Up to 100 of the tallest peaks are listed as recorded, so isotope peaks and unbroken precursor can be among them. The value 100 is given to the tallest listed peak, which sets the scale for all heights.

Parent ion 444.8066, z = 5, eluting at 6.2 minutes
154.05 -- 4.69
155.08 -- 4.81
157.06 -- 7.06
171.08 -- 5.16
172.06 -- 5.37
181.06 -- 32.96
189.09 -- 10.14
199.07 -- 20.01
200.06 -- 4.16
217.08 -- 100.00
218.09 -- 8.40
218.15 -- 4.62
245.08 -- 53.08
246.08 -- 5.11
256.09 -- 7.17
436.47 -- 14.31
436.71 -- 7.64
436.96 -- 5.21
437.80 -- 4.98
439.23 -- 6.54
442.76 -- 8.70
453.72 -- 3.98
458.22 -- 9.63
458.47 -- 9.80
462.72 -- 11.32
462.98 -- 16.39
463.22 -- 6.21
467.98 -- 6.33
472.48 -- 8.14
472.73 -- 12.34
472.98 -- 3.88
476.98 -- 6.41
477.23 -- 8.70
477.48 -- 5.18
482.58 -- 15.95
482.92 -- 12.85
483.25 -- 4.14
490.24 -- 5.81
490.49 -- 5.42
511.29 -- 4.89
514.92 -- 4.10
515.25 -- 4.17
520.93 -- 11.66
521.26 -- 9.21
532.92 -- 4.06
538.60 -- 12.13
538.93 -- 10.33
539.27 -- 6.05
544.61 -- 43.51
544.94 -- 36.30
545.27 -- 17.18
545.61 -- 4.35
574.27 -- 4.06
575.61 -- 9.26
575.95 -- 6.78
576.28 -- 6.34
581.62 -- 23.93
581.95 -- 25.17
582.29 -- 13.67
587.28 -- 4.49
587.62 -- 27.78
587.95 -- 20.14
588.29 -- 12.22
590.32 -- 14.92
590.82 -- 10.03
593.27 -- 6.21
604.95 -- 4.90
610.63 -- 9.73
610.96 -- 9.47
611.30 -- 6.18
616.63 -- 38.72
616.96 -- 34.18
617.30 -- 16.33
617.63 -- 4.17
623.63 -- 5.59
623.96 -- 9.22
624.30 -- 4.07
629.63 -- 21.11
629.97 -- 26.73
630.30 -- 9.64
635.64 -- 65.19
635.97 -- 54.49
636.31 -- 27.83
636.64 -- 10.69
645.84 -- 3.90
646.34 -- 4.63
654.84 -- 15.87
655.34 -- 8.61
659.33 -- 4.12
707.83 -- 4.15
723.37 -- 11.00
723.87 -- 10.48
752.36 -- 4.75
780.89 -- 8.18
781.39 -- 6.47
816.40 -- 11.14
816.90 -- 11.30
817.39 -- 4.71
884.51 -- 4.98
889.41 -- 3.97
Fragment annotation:
- 218.15: y2
- 884.51: y8
- 442.76: y8²⁺
- 511.29: y9²⁺
- 590.32: y11²⁺
- 654.84: y12²⁺
- 723.37: y13²⁺
- 482.58: y13³⁺
- 780.89: y14²⁺
- 520.93: y14³⁺
- 816.40: y15²⁺
- 544.61: y15³⁺
- 587.62: y16³⁺
- 616.63: y17³⁺
- 635.64: y18³⁺
- 245.08: b2
- 645.84: y12-H2O²⁺
- 217.08: a2
- 171.08: internal ST-H2O
- 189.09: internal ST
- 218.09: a2 iso1
- 246.08: b2 iso1
- 482.92: y13³⁺ iso1
- 483.25: y13³⁺ iso2
- 521.26: y14³⁺ iso1
- 544.94: y15³⁺ iso1
- 545.27: y15³⁺ iso2
- 545.61: y15³⁺ iso3
- 587.95: y16³⁺ iso1
- 588.29: y16³⁺ iso2
- 590.82: y11²⁺ iso1
- 616.96: y17³⁺ iso1
- 617.30: y17³⁺ iso2
- 617.63: y17³⁺ iso3
- 635.97: y18³⁺ iso1
- 636.31: y18³⁺ iso2
- 636.64: y18³⁺ iso3
- 646.34: y12-H2O²⁺ iso1
- 655.34: y12²⁺ iso1
- 723.87: y13²⁺ iso1
- 781.39: y14²⁺ iso1
- 816.90: y15²⁺ iso1
ID: DEAGSEADHEGTHSTKRGHAK [99%]
Elemental formula: C88H138N32O36
Theoretical neutral mass: 2218.9951 Da
Matched intensity: 61%
Cleavages seen: 12 of 20
From protein: Fibrinogen alpha chain (FGA, P02671)
Position in protein: 605-625
Protein's organism: Homo sapiens
Measured neutral mass: 2218.997 Da
Residues whose order the peaks leave open: D1-E2, G11-T12, S14-H19, A20-K21

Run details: The sample originates from Homo sapiens. Sample conditions: material: breast milk. Fragmented using HCD.